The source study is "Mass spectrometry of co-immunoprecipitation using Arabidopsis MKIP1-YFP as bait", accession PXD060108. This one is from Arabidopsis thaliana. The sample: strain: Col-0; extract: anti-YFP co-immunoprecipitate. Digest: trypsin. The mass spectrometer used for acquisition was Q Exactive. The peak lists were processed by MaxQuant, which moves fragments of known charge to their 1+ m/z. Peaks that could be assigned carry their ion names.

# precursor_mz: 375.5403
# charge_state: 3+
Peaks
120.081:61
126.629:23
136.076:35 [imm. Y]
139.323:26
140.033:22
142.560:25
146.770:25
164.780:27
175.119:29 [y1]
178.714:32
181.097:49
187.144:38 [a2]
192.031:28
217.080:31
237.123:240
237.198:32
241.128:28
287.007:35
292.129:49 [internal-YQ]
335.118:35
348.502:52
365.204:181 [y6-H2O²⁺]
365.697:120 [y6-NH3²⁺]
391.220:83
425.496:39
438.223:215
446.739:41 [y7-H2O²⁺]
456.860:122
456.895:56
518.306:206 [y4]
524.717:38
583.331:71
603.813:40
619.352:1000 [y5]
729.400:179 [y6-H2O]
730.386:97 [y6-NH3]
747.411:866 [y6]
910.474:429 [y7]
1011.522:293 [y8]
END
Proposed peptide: LTYQTTNKR 99%
Modified residues: none
Chemical formula: C48H81N15O16
Precursor error: +0.4 ppm
Intensity explained: 71%
Cleavages seen: 6 of 8
Order not shown by the fragments: T6-K8